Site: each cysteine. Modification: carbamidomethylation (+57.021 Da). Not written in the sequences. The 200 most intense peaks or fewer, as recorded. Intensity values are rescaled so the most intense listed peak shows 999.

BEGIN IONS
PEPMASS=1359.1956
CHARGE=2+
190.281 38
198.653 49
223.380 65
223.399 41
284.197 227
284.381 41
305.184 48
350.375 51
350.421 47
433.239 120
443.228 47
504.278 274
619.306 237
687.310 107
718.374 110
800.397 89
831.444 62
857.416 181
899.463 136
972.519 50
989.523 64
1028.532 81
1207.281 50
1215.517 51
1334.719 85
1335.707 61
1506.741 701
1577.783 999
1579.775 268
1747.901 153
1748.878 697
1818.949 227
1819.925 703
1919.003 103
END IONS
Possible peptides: {"LAVIDCQVAGIAGDMLTSALVDAGASAK": "high"}
Modifications: only the fixed ones
Calculated monoisotopic mass: 2716.3776 Da
Precursor mass error: -0.3 ppm
Share of listed intensity explained: 57%
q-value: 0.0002
Protein: Nickel pincer cofactor biosynthesis protein LarC (NVIE_013770, A0A060HR12)
Assigned peaks: 284.197 (b3), 305.184 (y3), 433.239 (y5), 504.278 (y6), 619.306 (y7), 718.374 (y8), 800.397 (b7), 831.444 (y9), 899.463 (b8), 972.519 (y11-NH3), 989.523 (y11), 1334.719 (y14), 1506.741 (y16), 1577.783 (y17), 1747.901 (y19), 1818.949 (y20)

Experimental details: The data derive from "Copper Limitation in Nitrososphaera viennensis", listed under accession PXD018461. The sample was sourced from Nitrososphaera viennensis EN76. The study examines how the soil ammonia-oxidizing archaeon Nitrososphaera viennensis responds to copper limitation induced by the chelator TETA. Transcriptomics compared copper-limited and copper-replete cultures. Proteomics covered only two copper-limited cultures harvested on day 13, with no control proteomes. Experimental condition: strain: EN76; material: cells; treatment: copper limitation (TETA chelator); time: 13 days; extract: TRIzol protein extract. Digestion protease: trypsin. Measurements were performed with Q Exactive Plus as the instrument. Fragments with a clear isotope pattern were recalculated as singly charged ions.